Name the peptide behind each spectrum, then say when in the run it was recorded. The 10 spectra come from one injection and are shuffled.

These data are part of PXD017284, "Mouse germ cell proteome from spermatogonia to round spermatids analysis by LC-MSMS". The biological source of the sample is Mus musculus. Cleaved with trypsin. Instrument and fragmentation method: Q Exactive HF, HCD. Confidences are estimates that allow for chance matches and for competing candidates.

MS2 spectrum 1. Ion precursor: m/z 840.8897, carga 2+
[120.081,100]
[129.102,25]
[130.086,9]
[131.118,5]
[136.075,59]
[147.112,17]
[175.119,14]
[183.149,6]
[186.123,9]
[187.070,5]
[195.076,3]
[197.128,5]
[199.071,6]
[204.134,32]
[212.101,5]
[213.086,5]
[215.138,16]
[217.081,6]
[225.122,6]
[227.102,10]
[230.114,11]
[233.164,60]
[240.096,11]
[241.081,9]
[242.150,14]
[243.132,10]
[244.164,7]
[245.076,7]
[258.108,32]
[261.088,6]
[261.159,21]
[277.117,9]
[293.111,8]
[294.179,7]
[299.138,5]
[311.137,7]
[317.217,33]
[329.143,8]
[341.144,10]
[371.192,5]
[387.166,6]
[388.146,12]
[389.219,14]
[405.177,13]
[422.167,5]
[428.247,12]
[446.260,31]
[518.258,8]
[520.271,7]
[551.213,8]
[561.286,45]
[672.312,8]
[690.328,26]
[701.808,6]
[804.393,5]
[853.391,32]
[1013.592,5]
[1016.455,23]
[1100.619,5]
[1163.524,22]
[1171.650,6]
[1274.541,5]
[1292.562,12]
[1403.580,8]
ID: FLQEFYYEN(+0.98)ELGK, probability 99%
Peak labels:
120.081,Imm-F
129.102,y1-H2O
130.086,y1-NH3
136.075,Imm-Y
147.112,y1
186.123,y2-H2O
204.134,y2
215.138,EL-CO internal
217.081,EN(+0.98)-CO internal
225.122,EL-H2O internal
230.114,QE-CO internal
233.164,a2
240.096,QE-H2O internal
242.150,LQ internal
243.132,EL internal
245.076,EN(+0.98) internal
258.108,QE internal
261.159,b2
277.117,EF internal
293.111,YE internal
311.137,FY internal
317.217,y3
371.192,LQE internal
387.166,QEF-H2O internal
389.219,b3
405.177,QEF internal
428.247,y4-H2O
446.260,y4
518.258,b4
561.286,y5
672.312,y6-H2O
690.328,y6
701.808,y11-H2O^2+
853.391,y7
1016.455,y8
1163.524,y9
1292.562,y10
RT: 71.0 min

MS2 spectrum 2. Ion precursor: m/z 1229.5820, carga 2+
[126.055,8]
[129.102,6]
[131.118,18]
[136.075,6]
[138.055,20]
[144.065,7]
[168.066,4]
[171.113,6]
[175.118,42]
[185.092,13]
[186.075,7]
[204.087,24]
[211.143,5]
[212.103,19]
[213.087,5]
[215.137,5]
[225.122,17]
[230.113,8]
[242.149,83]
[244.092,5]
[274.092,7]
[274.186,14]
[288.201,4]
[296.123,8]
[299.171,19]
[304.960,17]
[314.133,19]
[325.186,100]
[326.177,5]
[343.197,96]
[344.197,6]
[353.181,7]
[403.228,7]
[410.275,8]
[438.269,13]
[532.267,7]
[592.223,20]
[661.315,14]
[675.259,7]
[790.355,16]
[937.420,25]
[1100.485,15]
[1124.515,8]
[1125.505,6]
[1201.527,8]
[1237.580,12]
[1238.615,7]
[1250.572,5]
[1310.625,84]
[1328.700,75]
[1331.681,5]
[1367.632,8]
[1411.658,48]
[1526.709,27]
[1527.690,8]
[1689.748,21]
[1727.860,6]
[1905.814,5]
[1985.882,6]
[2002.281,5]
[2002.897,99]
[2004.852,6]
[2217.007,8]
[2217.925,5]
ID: IQTLPSEYDTPLYFEEEEVR, probability 99%
Peak labels:
136.075,Imm-Y
175.118,y1
185.092,PS internal
211.143,LP internal
212.103,QT-H2O internal
215.137,TL internal
225.122,b2-NH3
230.113,QT internal
242.149,b2
274.186,y2
296.123,PSE-H2O internal
314.133,PSE internal
325.186,b3-H2O
326.177,b3-NH3
343.197,b3
403.228,y3
438.269,b4-H2O
532.267,y4
592.223,PSEYD internal
661.315,y5
790.355,y6
937.420,y7
1100.485,y8
1310.625,y10
1411.658,y11
1526.709,y12
1689.748,y13
1905.814,y15
1985.882,y16-NH3
2002.897,y16
2217.007,y18
RT: 77.5 min

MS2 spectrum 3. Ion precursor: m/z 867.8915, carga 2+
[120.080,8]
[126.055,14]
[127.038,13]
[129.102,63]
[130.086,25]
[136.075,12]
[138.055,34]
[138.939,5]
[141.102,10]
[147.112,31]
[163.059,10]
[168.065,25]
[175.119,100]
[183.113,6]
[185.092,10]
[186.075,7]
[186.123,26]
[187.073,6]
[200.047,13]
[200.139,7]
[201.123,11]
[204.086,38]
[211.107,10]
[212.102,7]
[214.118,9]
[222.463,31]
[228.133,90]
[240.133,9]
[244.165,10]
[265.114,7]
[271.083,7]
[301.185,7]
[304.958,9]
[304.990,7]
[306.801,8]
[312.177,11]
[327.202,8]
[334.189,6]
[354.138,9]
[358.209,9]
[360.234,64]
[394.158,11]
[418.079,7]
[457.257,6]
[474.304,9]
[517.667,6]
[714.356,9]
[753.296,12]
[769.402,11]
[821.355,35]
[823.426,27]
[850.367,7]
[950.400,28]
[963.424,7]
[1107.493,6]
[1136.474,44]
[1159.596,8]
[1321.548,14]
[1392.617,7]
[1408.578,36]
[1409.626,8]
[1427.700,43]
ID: INVSGQWEGEC(+57.02)N(+0.98)GKR, probability 98%
Peak labels:
175.119,y1
200.139,a2
211.107,b2-NH3
228.133,b2
327.202,b3
360.234,y3
821.355,y7
950.400,y8
1136.474,y9
1321.548,y11
1408.578,y12
RT: 35.1 min

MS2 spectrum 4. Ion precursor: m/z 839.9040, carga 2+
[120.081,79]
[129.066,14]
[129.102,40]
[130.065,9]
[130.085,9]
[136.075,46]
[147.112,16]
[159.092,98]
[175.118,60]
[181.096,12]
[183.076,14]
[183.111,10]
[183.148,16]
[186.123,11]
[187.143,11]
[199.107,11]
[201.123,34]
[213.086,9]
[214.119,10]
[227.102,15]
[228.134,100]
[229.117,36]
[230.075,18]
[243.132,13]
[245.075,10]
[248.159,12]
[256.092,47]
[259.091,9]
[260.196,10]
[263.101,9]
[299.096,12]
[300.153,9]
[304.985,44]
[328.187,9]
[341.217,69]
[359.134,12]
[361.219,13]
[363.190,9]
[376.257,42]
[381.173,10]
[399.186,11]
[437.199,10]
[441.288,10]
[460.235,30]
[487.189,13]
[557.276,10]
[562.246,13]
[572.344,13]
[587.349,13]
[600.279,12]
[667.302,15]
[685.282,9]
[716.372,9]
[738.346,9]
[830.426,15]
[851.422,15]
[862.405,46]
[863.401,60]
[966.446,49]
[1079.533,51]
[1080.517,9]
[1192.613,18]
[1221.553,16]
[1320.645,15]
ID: N(+0.98)GWQLIDLAAEYER, probability 98%
Peak labels:
136.075,Imm-Y
159.092,Imm-W
175.118,y1
300.153,DLA internal
359.134,b3
487.189,b4
600.279,b5
667.302,y5
738.346,y6
851.422,y7
966.446,y8
1079.533,y9
1192.613,y10
RT: 83.3 min

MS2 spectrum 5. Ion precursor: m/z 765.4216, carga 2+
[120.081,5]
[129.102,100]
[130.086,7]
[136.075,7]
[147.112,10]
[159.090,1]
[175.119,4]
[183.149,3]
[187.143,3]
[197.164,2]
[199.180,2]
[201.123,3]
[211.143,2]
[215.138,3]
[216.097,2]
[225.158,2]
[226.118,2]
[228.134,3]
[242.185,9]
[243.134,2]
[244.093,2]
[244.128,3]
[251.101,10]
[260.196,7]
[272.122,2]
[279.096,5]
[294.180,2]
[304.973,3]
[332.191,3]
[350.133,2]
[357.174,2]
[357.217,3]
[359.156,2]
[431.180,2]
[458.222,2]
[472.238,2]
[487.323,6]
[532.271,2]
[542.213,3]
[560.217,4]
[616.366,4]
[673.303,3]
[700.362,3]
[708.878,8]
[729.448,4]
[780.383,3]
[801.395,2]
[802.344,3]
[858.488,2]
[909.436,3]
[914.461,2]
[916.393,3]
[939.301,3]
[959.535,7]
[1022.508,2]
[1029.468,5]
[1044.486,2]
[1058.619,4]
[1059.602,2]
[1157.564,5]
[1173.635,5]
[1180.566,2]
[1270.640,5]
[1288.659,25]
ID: IKN(+0.98)DVTELENLIK, probability 99%
Peak labels:
129.102,y1-H2O
130.086,y1-NH3
147.112,y1
225.158,b2-NH3
242.185,b2
260.196,y2
357.174,LEN internal
357.217,b3
359.156,KN(+0.98)D internal
458.222,KN(+0.98)DV internal
472.238,b4
487.323,y4
616.366,y5
700.362,y12-NH3^2+
708.878,y12^2+
729.448,y6
801.395,b7
858.488,y7
959.535,y8
1058.619,y9
1157.564,b10
1173.635,y10
1270.640,b11
1288.659,y11
RT: 75.3 min

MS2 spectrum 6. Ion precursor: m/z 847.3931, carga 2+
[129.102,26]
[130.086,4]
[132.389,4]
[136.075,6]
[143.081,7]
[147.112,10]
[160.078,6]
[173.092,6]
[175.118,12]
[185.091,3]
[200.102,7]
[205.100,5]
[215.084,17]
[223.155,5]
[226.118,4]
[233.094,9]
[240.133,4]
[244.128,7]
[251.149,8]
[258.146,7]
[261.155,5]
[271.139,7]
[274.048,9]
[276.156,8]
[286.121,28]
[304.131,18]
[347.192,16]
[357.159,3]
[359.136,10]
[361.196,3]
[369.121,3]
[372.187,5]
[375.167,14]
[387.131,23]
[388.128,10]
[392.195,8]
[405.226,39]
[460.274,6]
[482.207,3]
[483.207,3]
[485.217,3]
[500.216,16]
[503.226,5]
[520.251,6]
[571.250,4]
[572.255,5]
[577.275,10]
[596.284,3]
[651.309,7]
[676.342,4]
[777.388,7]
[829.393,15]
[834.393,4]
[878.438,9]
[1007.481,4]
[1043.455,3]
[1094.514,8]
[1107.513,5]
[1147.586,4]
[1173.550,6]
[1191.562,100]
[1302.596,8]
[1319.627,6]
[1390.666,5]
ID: MTAAQPSETTVGN(+0.98)MVR, probability 98%
Peak labels:
143.081,AA internal
173.092,TA internal
175.118,y1
185.091,PS internal
200.102,AQ internal
205.100,a2
215.084,b2-H2O
226.118,QP internal
233.094,b2
240.133,TVG-H2O internal
244.128,TAA internal
258.146,TVG internal
271.139,AAQ internal
286.121,b3-H2O
304.131,b3
357.159,b4-H2O
372.187,TAAQ internal
375.167,b4
405.226,y3
485.217,b5-H2O
503.226,b5
520.251,y4
577.275,y5
596.284,y11^2+
651.309,y12-H2O^2+
676.342,y6
777.388,y7
878.438,y8
1007.481,y9
1094.514,y10
1173.550,y11-H2O
1191.562,y11
1302.596,y12-NH3
1319.627,y12
1390.666,y13
RT: 38.6 min

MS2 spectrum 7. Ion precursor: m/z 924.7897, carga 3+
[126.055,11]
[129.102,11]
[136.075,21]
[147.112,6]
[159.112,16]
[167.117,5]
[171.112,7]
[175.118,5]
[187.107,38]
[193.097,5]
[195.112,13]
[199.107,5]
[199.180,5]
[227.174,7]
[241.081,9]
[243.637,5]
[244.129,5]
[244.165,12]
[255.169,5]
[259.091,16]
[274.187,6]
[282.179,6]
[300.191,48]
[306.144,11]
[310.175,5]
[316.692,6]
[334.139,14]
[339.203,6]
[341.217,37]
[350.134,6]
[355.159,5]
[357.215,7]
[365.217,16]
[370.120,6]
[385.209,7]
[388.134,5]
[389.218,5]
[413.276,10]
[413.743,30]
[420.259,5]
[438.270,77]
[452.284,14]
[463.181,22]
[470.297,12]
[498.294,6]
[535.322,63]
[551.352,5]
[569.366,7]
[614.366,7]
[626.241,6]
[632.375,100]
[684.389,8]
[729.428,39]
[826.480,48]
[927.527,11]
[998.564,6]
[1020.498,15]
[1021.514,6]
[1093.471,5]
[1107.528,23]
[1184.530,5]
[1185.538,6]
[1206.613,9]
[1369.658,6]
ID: SVLLGVDLGSMDEEEEAATPPPPPPPK, probability 99%
Peak labels:
129.102,y1-H2O
147.112,y1
159.112,a2
167.117,PP-CO internal
171.112,y3^2+
187.107,b2
195.112,PP internal
199.107,TP internal
199.180,LL-CO internal
227.174,LL internal
241.081,EE-H2O internal
244.129,AAT internal
244.165,y2
259.091,EE internal
282.179,b3-H2O
300.191,b3
316.692,y6^2+
341.217,y3
365.217,y7^2+
385.209,LGVD internal
388.134,EEE internal
389.218,PPPP internal
413.276,b4
413.743,y8^2+
420.259,y4-H2O
438.270,y4
452.284,b5-H2O
470.297,b5
535.322,y5
551.352,b6-H2O
569.366,b6
632.375,y6
684.389,b7
729.428,y7
826.480,y8
927.527,y9
998.564,y10
RT: 76.7 min

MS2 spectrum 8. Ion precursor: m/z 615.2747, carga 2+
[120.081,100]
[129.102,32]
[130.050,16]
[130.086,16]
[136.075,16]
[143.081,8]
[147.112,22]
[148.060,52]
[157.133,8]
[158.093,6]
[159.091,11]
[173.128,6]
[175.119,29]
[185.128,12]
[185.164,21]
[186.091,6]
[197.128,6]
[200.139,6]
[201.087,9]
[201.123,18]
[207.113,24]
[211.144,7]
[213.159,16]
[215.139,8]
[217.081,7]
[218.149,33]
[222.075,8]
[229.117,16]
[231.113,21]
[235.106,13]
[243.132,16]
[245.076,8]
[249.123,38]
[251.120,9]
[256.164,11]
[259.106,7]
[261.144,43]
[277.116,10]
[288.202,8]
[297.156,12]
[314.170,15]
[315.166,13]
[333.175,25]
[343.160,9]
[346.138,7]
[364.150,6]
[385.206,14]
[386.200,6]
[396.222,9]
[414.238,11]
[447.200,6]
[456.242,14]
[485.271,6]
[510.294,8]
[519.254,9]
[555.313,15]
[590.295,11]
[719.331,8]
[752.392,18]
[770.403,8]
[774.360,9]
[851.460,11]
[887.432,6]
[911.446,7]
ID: EFSFEAWN(+0.98)AK, probability 99%
Peak labels:
120.081,Imm-F
129.102,y1-H2O
130.086,y1-NH3
147.112,y1
159.091,Imm-W
200.139,y2-H2O
201.123,y2-NH3
218.149,y2
249.123,a2
259.106,b2-H2O
277.116,b2
315.166,y3-H2O
333.175,y3
346.138,b3-H2O
364.150,b3
519.254,y4
590.295,y5
719.331,y6
RT: 68.7 min

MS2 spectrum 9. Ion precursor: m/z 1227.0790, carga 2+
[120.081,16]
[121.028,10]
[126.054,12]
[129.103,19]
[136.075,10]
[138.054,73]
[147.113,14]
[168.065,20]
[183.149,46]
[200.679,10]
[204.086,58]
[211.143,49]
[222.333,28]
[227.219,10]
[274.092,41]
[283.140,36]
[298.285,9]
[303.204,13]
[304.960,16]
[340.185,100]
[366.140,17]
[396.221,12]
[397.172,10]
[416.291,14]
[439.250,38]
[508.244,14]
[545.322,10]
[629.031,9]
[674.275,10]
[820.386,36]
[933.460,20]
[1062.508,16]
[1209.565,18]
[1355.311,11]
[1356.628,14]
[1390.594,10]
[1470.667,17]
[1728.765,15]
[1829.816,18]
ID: NAPLEVTEENFFEIC(+57.02)DELGVK, probability 99%
Peak labels:
120.081,Imm-F
129.103,y1-H2O
147.113,y1
283.140,b3
303.204,y3
340.185,PLE internal
396.221,b4
416.291,y4
439.250,PLEV internal
508.244,b5-NH3
545.322,y5
820.386,y7
933.460,y8
1062.508,y9
1209.565,y10
1356.628,y11
1470.667,y12
1728.765,y14
1829.816,y15
RT: 84.2 min

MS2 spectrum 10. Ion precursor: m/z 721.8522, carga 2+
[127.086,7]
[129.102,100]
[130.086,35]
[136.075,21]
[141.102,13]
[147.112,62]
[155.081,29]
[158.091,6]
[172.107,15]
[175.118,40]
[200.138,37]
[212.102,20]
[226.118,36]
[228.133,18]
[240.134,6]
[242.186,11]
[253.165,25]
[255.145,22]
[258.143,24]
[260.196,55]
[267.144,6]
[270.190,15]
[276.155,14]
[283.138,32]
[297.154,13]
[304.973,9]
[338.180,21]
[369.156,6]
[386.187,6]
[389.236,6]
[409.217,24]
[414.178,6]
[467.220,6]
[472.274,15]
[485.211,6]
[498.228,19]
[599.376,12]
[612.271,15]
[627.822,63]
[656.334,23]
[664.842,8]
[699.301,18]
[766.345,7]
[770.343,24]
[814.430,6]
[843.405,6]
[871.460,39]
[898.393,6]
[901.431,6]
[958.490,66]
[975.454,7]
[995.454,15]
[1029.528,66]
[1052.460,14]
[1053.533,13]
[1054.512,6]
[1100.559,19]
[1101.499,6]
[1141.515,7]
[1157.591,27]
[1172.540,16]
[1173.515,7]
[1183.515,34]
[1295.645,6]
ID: MGPGAASGGERPN(+0.98)LK, probability 98%
Peak labels:
129.102,y1-H2O
130.086,y1-NH3
147.112,y1
212.102,GPG internal
226.118,PGA internal
242.186,y2-H2O
260.196,y2
283.138,GPGA internal
297.154,PGAA internal
386.187,a5
414.178,b5
472.274,y4
485.211,b6
498.228,ERPN(+0.98) internal
627.822,y13^2+
656.334,y14^2+
814.430,y7
871.460,y8
958.490,y9
1029.528,y10
1100.559,y11
1157.591,y12
1183.515,b13
RT: 22.0 min